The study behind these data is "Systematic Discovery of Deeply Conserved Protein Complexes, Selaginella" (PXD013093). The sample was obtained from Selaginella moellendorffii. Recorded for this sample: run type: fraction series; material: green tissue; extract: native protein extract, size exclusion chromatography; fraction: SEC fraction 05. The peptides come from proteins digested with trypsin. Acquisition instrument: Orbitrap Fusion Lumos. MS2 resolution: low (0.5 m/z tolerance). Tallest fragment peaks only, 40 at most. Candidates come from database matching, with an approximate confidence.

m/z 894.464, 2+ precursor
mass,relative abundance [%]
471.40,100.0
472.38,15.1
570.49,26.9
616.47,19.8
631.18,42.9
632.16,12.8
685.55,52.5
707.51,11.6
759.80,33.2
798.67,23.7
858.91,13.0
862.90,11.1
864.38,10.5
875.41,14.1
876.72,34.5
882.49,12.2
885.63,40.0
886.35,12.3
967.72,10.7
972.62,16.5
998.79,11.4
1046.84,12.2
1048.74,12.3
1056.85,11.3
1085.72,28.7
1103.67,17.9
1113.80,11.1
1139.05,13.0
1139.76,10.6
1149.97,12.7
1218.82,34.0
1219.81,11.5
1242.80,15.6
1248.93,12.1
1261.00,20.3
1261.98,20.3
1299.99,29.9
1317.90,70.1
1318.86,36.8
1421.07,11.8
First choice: VFDALEDLSLDVPQAR (confidence 99%)
Modifications: none
Formula: C79H126N20O27
Calculated mass: 1786.9101 Da
Bond coverage: 7 of 15
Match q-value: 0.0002
Observed mass: 1786.913 Da
Order not shown by the fragments: V1-L5, L8-S9, P13-R16
Assignments: y4 471.40, y4 iso1 472.38, y5 570.49, y6 685.55, y7 798.67, b9-18 972.62, y9 998.79, b10-18 1085.72, b10 1103.67, y10 1113.80, b11 1218.82, b11 iso1 1219.81, y11 1242.80, b12 1317.90, b12 iso1 1318.86